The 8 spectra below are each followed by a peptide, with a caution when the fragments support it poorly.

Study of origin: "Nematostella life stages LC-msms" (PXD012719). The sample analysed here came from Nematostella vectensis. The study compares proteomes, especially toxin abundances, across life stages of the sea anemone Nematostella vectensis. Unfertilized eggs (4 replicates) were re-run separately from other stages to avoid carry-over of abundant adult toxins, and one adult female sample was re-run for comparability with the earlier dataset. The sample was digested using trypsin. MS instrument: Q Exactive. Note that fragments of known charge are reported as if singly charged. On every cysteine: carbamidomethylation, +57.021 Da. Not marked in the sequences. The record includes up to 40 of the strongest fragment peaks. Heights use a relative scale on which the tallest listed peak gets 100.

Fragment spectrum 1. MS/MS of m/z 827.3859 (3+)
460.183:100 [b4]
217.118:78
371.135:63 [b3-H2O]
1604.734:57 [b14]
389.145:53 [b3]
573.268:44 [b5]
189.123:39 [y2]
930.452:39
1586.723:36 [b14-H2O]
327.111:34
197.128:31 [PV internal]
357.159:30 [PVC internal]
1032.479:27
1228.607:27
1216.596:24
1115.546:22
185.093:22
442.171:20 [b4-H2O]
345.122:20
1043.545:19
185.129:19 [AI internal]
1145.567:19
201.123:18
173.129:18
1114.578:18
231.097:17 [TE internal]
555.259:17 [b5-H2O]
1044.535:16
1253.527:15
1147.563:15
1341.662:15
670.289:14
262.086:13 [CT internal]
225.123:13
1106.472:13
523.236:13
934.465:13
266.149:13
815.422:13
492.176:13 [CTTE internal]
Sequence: DSWAILFSHPADYTPVCTTELG (confidence 60%)

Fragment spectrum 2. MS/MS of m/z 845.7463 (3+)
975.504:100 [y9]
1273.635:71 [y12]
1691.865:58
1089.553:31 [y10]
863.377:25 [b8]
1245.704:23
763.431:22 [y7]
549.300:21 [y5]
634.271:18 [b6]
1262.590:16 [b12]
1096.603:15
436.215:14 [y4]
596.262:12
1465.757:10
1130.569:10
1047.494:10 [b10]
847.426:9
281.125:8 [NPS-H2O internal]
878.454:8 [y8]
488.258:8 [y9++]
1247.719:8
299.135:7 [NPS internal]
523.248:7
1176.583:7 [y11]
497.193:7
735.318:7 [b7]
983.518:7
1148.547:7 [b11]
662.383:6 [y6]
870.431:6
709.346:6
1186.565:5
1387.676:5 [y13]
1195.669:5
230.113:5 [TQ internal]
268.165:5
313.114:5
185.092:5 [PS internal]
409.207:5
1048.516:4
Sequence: GHN[Ammonia-loss]GWVTQIATNPSNPDTILSSSR (confidence 65%)

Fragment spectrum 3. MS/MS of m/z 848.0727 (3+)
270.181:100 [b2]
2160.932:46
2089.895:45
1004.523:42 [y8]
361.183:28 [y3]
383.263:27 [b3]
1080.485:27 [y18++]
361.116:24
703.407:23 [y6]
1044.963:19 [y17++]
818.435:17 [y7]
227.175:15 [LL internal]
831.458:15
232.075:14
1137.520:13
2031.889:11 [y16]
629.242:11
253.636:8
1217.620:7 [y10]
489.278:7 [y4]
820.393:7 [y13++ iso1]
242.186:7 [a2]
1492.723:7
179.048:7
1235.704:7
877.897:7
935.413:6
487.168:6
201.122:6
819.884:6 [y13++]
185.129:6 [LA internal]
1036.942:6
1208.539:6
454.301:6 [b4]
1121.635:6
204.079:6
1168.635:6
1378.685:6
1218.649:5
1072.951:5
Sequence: [Carbamyl]-LLLAGYDDFNCNVWDTLKGER (confidence 85%)
Modifications: carbamylation on the N-terminus | Backbone bonds with an ion: 11 of 20 | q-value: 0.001 | Protein's organism: Nematostella vectensis | Stretches of unproven order: L1-L2, Y6-D8, F9-C11, N12-V13, T16-L17, G19-R21

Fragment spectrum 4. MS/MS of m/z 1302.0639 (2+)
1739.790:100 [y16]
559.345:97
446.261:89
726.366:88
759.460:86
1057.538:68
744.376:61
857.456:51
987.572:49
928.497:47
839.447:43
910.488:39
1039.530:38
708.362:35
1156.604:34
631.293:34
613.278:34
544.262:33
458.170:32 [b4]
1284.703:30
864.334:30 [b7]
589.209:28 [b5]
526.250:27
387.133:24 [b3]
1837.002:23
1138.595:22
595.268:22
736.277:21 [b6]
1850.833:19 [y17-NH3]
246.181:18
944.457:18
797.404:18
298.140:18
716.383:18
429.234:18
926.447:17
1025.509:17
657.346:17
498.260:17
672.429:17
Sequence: CPEAMFQPSFLGMESAGIHETTY (confidence 60%)

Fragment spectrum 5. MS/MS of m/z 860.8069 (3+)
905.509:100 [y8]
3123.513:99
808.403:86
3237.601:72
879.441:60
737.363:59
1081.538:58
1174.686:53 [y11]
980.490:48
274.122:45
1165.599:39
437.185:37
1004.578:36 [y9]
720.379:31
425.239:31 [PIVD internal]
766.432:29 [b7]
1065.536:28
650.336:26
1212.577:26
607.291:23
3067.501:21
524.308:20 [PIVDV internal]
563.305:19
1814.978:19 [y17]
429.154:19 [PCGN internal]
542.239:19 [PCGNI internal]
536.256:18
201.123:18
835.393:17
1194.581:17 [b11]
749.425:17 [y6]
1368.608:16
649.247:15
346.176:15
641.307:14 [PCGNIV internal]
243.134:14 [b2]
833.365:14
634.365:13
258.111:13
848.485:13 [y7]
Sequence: IEPIVDVPCGNIVGLVGVDQFLVK (confidence 90%)
Modifications: only the fixed ones | Backbone bonds with an ion: 8 of 23 | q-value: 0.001 | Protein's organism: Nematostella vectensis | Peptide ends: one end was not made by the enzyme | Stretches of unproven order: I1-E2, P3-V7, P8-N11, I12-V13, G14-L15, D19-K24

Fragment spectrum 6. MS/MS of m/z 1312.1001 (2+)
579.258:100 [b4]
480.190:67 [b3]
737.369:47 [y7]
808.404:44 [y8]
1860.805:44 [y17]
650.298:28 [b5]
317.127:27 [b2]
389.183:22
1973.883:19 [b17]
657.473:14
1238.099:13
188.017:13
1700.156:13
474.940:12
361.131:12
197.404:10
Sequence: [Carbamyl]-LCYVALDFEQEMTTAASSSSLEK (confidence 40%)

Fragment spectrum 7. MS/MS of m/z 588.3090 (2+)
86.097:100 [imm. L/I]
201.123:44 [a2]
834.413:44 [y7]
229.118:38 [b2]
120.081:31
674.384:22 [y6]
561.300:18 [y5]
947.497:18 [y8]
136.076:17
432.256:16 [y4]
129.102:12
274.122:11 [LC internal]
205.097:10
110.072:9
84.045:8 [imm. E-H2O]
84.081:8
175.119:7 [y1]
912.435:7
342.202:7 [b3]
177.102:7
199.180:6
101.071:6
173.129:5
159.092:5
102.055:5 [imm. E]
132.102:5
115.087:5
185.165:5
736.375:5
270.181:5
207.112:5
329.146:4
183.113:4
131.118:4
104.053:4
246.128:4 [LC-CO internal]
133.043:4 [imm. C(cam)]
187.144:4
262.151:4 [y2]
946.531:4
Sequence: DLLCLEGLSR (confidence 99%)
Modifications: only the fixed ones | Backbone bonds with an ion: 7 of 9 | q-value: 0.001 | Protein's organism: Nematostella vectensis | Peptide ends: one end was not made by the enzyme | Stretches of unproven order: D1-L2, G7-L8

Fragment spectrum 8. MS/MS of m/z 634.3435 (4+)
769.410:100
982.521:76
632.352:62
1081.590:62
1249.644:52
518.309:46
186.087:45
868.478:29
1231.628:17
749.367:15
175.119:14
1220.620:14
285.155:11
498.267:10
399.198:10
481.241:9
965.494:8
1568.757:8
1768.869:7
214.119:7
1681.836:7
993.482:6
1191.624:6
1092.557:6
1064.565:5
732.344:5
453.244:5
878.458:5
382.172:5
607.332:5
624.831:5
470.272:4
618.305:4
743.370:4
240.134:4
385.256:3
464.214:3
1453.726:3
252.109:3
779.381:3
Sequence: not identified